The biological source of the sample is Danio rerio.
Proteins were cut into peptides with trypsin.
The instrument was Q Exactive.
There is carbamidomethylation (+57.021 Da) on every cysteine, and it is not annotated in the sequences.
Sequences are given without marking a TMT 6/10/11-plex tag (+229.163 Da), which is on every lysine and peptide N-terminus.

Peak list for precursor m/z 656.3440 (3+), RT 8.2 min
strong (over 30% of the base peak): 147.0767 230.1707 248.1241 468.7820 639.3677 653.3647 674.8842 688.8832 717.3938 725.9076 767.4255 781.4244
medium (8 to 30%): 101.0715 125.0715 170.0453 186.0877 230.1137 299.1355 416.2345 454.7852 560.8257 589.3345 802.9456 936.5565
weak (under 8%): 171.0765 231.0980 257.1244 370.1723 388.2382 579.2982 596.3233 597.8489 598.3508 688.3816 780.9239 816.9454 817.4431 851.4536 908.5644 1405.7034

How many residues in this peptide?
It has 15 residues.

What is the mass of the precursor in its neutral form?
1966.010 Da, which is the difference m/z − 1.00728 multiplied by 3.

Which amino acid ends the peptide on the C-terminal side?
Glutamine (Q)

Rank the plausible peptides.
GEYKPSGQAGQASTQ
P(correct): 99%

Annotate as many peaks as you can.
101.0715 (imm. Q); 147.0767 (y1); 186.0877 (internal-GQ); 230.1137 (y2-18); 230.1707 (tag ion); 231.0980 (y2-17); 248.1241 (y2); 257.1244 (internal-GQA); 370.1723 (internal-PSGQ); 388.2382 (a2); 416.2345 (b2); 468.7820 (b4^2); 560.8257 (b6^2); 579.2982 (b3); 589.3345 (b7^2); 653.3647 (b8^2); 688.8832 (b9^2); 717.3938 (b10^2); 781.4244 (b11^2); 816.9454 (b12^2); 817.4431 (b12^2 13C); 851.4536 (b13-18^2); 908.5644 (a4); 936.5565 (b4)

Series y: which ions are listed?
y1 and y2.